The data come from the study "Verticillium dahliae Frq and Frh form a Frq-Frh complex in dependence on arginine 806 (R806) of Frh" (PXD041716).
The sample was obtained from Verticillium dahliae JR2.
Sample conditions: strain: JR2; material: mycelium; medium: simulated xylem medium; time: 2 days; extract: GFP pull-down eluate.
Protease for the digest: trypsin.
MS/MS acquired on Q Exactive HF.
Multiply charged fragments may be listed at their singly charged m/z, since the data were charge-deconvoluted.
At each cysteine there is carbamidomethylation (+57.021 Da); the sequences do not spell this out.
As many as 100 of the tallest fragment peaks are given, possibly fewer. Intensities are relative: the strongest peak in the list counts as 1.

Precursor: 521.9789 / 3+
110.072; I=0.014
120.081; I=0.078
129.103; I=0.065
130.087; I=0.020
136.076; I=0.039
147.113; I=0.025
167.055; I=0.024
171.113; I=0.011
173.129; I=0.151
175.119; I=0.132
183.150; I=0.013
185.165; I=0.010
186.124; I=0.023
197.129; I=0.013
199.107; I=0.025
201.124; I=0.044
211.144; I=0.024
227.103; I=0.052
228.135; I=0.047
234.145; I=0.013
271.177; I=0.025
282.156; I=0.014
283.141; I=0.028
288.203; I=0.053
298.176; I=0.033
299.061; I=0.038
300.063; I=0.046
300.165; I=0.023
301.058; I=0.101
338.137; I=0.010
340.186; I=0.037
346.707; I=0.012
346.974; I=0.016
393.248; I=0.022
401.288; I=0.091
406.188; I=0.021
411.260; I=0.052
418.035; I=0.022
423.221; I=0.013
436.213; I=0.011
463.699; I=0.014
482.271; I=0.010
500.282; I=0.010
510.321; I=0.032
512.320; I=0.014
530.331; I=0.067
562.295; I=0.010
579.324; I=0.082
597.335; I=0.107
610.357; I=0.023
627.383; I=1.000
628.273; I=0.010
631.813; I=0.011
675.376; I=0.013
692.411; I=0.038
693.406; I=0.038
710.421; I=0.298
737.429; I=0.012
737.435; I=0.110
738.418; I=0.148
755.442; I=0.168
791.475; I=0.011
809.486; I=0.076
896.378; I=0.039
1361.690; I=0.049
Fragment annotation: 175.119 = y1, 288.203 = y2, 401.288 = y3, 530.331 = y4, 627.383 = y5, 755.442 = y6, 300.165 = b3, 597.335 = b6, 710.421 = b7, 809.486 = b8, 271.177 = y2-NH3, 512.320 = y4-H2O, 610.357 = y5-NH3, 737.429 = y6-H2O, 738.418 = y6-NH3, 282.156 = b3-H2O, 283.141 = b3-NH3, 579.324 = b6-H2O, 692.411 = b7-H2O, 346.707 = b7-H2O++, 791.475 = b8-H2O, 173.129 = int LS-CO, 183.150 = int PL-CO, 186.124 = int GK, 199.107 = int PE-CO, 201.124 = int LS, 211.144 = int PL, 227.103 = int PE, 228.135 = int VQ, 298.176 = int PLS, 340.186 = int PEI, 411.260 = int PLSL
Possible identities:
- NGKPLSLVQPEILR [0.99]
Modified residues: none; Calculated mass: 1562.9144 Da; Bond coverage: 9 of 13; From protein: 40S ribosomal protein S16 (BJF96_g1881, A0A2J8CCU4); Protein positions: 32-45; Organism: Verticillium dahliae; Termini: one end was not made by the enzyme; Stretches of unproven order: N1-K3, P4-S6